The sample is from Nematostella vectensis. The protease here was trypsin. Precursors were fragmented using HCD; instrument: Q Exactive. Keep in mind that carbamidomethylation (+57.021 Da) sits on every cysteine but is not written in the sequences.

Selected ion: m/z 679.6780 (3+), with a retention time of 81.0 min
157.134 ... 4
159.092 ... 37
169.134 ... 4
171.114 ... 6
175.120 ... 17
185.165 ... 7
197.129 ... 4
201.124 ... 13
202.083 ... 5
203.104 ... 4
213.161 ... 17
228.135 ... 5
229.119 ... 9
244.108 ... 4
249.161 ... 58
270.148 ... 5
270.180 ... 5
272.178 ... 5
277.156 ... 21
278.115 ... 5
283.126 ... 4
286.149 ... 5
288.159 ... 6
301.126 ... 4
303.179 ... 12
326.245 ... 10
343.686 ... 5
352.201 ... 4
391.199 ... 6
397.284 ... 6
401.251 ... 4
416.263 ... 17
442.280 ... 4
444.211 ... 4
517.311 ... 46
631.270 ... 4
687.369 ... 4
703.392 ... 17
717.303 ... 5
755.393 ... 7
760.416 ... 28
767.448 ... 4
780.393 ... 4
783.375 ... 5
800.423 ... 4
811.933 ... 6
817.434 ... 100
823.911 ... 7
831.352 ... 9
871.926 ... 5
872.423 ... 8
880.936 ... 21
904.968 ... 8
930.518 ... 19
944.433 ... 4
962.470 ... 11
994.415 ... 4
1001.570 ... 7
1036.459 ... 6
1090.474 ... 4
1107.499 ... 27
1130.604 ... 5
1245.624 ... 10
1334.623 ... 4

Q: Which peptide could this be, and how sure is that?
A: IYNSGEKDEALGGWTIQR - very strong

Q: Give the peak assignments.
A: imm W 159.092 | int. LG 171.114 | y(1) 175.120 | int. NS 202.083 | int. LGG 228.135 | int. GW 244.108 | a(2) 249.161 | b(2) 277.156 | int. YN 278.115 | y(2)-NH3 286.149 | y(2) 303.179 | y(5)-NH3^2 343.686 | y(5)^2 352.201 | b(3) 391.199 | y(3) 416.263 | int. KDEA 444.211 | y(4) 517.311 | y(12)^2 687.369 | y(5) 703.392 | y(6) 760.416 | y(14)^2 780.393 | y(7) 817.434 | y(15)^2 823.911 | y(16)-H2O^2 871.926 | y(16)-NH3^2 872.423 | y(16)^2 880.936 | y(8) 930.518 | y(17)^2 962.470 | b(9) 1036.459 | b(10)-NH3 1090.474 | b(10) 1107.499 | y(10) 1130.604 | y(11) 1245.624 | b(13) 1334.623

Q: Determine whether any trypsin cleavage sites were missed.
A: The enzyme failed to cut after K7, giving a count of 1.

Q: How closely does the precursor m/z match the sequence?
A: The m/z calculates to 679.6727, so the error is +7.8 ppm.

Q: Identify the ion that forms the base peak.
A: That peak, m/z 817.434, is y(7): the last 7 residues (GGWTIQR), charge 1+.

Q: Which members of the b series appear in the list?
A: b2, b3, b9, b10 and b13.